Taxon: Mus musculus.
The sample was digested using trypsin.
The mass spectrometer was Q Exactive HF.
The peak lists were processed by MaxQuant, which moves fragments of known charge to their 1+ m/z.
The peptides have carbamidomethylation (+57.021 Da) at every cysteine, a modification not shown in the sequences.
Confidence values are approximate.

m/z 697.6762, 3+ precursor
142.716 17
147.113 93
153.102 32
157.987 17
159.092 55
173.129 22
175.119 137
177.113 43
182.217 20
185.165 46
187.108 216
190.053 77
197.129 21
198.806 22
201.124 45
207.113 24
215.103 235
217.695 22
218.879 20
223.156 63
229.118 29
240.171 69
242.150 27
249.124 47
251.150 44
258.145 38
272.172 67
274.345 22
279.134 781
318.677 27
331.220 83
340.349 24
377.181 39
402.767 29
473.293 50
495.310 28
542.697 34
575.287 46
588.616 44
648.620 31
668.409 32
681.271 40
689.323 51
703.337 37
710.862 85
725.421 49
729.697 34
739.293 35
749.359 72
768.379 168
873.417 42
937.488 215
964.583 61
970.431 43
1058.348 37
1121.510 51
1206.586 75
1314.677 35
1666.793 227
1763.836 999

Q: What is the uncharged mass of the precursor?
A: 2090.007 Da, from (m/z − 1.00728) × 3.

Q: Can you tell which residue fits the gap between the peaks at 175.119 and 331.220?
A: The distance between the peaks is 156.101, which fits the residue mass of arginine (R), 156.101.

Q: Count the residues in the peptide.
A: The peptide has 19 residues.

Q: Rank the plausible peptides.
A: DVIPMDTLGPDGYATVDRR [0.99]

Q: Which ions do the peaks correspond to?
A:
mz,ion
173.129,int(TV-CO)
175.119,y1
187.108,a2
201.124,int(TV)
215.103,b2
331.220,y2
575.287,y10^2+
588.616,y16^3+
710.862,y13^2+
768.379,y14^2+
873.417,y16-H2O^2+
937.488,y8
1206.586,y11
1666.793,y15
1763.836,y16